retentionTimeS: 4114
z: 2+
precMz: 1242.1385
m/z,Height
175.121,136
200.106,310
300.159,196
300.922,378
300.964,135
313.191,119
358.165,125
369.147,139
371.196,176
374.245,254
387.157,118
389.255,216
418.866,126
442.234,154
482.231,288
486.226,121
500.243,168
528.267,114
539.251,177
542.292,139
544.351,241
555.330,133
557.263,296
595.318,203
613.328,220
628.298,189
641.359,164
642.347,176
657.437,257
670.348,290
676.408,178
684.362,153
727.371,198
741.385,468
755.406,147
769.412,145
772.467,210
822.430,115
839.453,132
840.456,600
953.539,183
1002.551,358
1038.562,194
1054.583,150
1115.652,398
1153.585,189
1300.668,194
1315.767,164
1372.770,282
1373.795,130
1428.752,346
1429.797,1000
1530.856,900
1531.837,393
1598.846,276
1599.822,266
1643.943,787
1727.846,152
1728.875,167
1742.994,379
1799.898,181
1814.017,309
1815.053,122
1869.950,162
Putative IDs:
1) EAGELLAAEGIQ[Deamidated]FDQAYTSVLTR, probability 0.50
2) EAGELLAAEGIQFDQAYTSVLTR via the M+1 peak, probability 0.30
The extra dalton could be deamidation or an isotope peak.
Observed mass: 2482.262 Da
Assignments (first sequence):
175.121	y1
300.159	int(GEL)
369.147	b4-H2O
371.196	int(AGEL)
387.157	b4
389.255	y3
482.231	b5-H2O
500.243	b5
595.318	b6-H2O
613.328	b6
676.408	y6
684.362	b7
755.406	b8
1038.562	y9
1153.585	y10
1300.668	y11
1599.822	y14
1728.875	y15
1799.898	y16

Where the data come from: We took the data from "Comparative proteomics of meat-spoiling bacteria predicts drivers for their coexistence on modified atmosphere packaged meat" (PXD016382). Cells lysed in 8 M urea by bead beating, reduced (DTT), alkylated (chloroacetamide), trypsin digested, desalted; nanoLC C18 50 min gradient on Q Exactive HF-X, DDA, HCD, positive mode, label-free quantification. Sample conditions: material: bacterial cells; medium: meat simulation medium; time: exponential growth phase. For digestion, trypsin was used. The fragmentation method was HCD, and the measurements were made on Q Exactive HF-X.